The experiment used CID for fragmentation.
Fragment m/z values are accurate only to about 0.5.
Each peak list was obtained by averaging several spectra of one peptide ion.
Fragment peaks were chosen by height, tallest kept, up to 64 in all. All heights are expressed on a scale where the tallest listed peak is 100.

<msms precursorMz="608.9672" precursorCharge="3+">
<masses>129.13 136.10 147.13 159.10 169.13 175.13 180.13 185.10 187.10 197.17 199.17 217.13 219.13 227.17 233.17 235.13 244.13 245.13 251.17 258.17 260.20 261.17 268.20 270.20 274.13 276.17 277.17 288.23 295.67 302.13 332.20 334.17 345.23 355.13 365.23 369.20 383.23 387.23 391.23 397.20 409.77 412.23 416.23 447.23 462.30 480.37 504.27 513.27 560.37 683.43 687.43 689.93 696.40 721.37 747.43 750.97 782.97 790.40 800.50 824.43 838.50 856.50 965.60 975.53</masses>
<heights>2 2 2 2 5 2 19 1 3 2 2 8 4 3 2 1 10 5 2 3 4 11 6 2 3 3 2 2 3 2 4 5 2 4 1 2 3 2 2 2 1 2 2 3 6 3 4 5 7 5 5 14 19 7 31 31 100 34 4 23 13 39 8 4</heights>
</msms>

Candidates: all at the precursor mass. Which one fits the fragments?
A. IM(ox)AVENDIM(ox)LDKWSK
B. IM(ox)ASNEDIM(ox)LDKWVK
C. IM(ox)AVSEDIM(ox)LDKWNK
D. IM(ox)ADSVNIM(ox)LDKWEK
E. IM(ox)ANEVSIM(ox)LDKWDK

(D)
Matched b and y ions per candidate: 8 for A, 9 for B, 10 for C, 13 for D and 8 for E.

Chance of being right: 99%
Labelled peaks: 147.13 = y1 | 159.10 = W immonium | 244.13 = b2-NH3 | 258.17 = y2-H2O | 261.17 = b2 | 276.17 = y2 | 332.20 = b3 | 447.23 = b4 | 462.30 = y3 | 504.27 = b9++ | 687.43 = y5-H2O | 689.93 = y11++ | 747.43 = b7 or y12++ | 782.97 = y13++ | 800.50 = y6-H2O | 856.50 = y14++ | 965.60 = y7